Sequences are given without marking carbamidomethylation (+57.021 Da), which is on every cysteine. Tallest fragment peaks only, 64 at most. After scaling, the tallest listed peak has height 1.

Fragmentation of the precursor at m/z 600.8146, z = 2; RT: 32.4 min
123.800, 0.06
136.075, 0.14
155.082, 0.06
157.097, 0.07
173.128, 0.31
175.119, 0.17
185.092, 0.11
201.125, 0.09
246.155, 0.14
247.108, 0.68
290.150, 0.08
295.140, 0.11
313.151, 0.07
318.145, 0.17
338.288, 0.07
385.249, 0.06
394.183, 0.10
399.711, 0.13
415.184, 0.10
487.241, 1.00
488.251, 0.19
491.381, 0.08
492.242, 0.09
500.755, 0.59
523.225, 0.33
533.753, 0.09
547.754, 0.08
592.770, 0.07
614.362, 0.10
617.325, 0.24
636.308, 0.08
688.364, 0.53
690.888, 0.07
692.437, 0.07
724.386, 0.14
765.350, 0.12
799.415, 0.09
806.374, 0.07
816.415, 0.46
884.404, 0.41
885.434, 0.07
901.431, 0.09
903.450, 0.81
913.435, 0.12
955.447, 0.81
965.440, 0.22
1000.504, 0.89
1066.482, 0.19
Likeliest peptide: SIPSQAEIEAR
Assignment confidence: 0.99
Modifications: none
Elemental formula: C50H85N15O19
Monoisotopic mass: 1199.6146 Da
Share of listed intensity explained: 45%
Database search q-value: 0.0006
Protein match: Zinc finger FYVE-type containing 19 (Zfyve19, A0A8I6GL48)
Location: 158-168
Species: Rattus norvegicus
Precursor neutral mass: 1199.615 Da
Order not fixed by the main ion series: S1-I2, E7-E9
Peak identities: 175.12: y1 | 246.16: y2 | 617.33: y5 | 688.36: y6 | 816.42: y7 | 903.45: y8 | 1000.50: y9 | 500.76: y9²⁺ | 201.13: b2 | 399.71: y7-H2O²⁺ | 885.43: y8-H2O | 492.24: y9-NH3²⁺ | 173.13: a2 | 157.10: int(PS-CO) | 185.09: int(PS) | 295.14: int(PSQ-H2O) | 313.15: int(PSQ)

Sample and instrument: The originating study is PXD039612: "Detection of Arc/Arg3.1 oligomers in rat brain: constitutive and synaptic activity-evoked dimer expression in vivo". The sample was prepared from Rattus norvegicus. The study asks whether Arc/Arg3.1 forms oligomers in mammalian brain, using in situ crosslinking, Arc immunoprecipitation and SDS-PAGE. Gel bands matching Arc monomer, dimer or oligomer sizes were excised and analysed by LC-MS/MS to confirm Arc in them. Dentate gyrus tissue after LTP induction in rats was compared with contralateral control tissue by immunoblotting. Proteolysis: trypsin. Data were collected with HCD fragmentation on Orbitrap Exploris 480.